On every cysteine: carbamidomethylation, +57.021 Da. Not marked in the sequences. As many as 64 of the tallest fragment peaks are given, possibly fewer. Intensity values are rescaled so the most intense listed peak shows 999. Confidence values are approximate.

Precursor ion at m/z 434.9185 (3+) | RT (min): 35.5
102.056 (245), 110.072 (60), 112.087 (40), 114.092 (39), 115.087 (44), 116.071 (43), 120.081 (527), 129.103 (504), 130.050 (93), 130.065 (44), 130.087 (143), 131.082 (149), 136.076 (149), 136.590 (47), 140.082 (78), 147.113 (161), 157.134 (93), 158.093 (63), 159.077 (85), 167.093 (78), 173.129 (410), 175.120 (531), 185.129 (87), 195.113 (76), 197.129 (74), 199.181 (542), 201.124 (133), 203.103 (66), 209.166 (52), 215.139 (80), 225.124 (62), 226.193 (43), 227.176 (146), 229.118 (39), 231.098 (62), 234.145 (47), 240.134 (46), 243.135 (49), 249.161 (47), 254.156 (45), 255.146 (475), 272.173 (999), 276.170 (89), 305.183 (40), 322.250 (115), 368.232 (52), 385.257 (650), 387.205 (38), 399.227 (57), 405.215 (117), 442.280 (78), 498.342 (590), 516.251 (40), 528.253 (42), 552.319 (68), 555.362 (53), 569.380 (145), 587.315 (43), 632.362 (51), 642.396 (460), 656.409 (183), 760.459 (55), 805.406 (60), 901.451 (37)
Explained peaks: y1 +R 175.120, y2 +P 272.173, y2++ 136.590, y3 +L 385.257, y4 +L 498.342, y5 +A 569.380, y6 +S 656.409, b2 +FK 276.170, b3 +E 405.215, b7 805.406, y1-NH3 158.093, y2-NH3 255.146, y3-NH3 368.232, b3-H2O 387.205, int SA-CO 131.082, int AL-CO 157.134, int SA 159.077, int AL 185.129, int LL-CO 199.181, int EL-CO 215.139, int EL-H2O 225.124, int LL 227.176, int EL 243.135, immonium E 102.056, immonium R-NH3 112.087, immonium F 120.081
Candidate sequences: {"FKELESALLPR": 0.99}
Mods: none
Theoretical neutral mass: 1301.7343 Da
Bond coverage: 8 of 10

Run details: Digestion protease: trypsin. Which instrument and fragmentation? Q Exactive HF and HCD.